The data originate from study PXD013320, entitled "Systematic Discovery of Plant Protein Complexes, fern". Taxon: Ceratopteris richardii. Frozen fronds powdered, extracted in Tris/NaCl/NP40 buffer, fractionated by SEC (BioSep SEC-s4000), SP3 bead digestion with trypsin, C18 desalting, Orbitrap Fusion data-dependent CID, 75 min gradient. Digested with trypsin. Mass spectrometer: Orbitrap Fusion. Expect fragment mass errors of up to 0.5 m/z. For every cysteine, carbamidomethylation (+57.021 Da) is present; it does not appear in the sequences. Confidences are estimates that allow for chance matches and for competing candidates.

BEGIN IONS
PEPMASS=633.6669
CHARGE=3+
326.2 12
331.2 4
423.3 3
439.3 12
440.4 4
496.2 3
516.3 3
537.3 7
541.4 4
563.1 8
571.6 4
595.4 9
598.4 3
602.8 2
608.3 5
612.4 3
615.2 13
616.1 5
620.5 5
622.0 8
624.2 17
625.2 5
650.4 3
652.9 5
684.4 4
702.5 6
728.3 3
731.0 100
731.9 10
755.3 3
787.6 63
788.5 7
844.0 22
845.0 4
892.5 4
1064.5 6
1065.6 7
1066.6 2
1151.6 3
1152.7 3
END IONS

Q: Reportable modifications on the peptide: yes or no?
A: No, none to report.

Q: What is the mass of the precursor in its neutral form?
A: A neutral mass of 1897.979 Da follows from (m/z − 1.00728) × 3.

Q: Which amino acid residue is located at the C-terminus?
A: Residue: lysine (K).

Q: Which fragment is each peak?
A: 326.2 b3; 331.2 y3; 439.3 b4; 440.4 b4 13C; 496.2 b5; 563.1 y16(3+); 595.4 b6; 652.9 y12(2+); 684.4 y6; 702.5 y13(2+); 731.0 y14(2+); 755.3 y7; 787.6 y15(2+); 844.0 y16(2+); 892.5 y17(2+)

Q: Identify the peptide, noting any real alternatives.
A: DPILGVTTAYLADTHPSK [almost certain]

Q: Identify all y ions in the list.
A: y3, y6, y7, y12, y13, y14, y15, y16 and y17.